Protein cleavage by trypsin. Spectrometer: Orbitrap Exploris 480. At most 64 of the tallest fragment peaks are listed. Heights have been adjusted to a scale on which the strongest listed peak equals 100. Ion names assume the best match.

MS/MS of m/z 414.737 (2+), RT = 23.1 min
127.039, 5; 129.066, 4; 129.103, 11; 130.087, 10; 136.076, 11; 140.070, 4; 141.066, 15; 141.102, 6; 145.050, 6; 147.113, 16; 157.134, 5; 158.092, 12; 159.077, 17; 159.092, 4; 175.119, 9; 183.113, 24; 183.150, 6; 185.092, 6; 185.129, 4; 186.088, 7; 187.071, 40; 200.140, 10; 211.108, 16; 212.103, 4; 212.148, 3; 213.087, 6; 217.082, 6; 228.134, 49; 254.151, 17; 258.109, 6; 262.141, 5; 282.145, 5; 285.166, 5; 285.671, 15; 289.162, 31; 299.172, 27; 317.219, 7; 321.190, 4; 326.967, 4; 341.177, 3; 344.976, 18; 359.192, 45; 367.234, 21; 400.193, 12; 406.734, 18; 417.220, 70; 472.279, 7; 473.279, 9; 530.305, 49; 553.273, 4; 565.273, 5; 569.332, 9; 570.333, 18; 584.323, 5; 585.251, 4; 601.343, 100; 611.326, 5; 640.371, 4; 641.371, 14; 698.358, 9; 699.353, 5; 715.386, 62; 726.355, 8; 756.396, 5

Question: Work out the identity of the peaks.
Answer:
y1 175.119
y3 289.162
y4 417.220
y5 530.305
y6 601.343
y7 715.386
b2 228.134
b3 299.172
y1-NH3 158.092
y4-NH3 400.193
y7-NH3 698.358
b2-NH3 211.108
b3-NH3 282.145
a2 200.140
internal AL-CO 157.134
internal AL 185.129
internal NA 186.088

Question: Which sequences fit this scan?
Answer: LNALQGGR (secure)

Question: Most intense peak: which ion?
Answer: The peak at m/z 601.343 belongs to y6, i.e. the last 6 residues (ALQGGR), charge 1+.

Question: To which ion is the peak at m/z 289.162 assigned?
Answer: The annotation at m/z 289.162 is y3, which stands for the last 3 residues (GGR), charge 1+.

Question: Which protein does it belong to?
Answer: DNA, SC001 (AO090001000406, Q2UND8, Aspergillus oryzae), residues 436 to 443.

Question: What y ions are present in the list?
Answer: y1, y3, y4, y5, y6 and y7.